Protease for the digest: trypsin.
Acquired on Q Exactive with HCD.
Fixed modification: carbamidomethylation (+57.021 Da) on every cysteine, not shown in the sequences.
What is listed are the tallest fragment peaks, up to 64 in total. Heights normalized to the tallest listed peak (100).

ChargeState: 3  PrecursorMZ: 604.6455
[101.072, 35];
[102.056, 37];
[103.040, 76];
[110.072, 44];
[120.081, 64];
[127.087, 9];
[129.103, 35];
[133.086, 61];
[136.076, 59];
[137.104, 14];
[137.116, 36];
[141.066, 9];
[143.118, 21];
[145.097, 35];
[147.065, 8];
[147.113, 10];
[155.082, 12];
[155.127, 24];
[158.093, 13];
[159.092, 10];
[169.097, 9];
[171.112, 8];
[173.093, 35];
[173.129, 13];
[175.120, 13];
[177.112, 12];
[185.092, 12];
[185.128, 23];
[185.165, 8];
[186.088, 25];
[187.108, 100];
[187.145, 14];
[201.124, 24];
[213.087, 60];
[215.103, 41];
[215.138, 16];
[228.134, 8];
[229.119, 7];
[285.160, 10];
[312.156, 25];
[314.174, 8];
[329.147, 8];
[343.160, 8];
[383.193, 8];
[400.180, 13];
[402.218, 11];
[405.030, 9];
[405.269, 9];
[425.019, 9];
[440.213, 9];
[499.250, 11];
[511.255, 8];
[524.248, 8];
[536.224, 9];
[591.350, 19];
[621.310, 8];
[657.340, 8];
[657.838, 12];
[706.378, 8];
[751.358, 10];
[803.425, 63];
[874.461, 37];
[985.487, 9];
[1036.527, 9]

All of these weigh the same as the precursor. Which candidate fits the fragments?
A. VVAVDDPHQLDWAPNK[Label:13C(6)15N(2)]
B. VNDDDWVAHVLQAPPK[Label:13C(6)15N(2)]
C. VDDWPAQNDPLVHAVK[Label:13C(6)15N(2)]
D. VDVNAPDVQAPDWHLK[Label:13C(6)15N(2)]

D, VDVNAPDVQAPDWHLK[Label:13C(6)15N(2)]. b and y ions with a match: 1 for A, 3 for B, 2 for C and 11 for D.

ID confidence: very strong
Fragment matches:
mz,ion
101.072,Imm-Q
110.072,Imm-H
137.116,y1-18
155.127,y1
159.092,Imm-W
187.108,a2
215.103,b2
312.156,internal PDV
314.174,b3
329.147,internal DVN
343.160,internal DVQ
383.193,internal APDV
400.180,internal DVNA
402.218,y6^2
405.269,y3
440.213,internal PDVQ
499.250,b5
511.255,internal PDVQA
536.224,internal PDWH
591.350,y4
657.340,y11^2
657.838,y11^2 M+1
706.378,y5
803.425,y6
874.461,y7
985.487,y8-17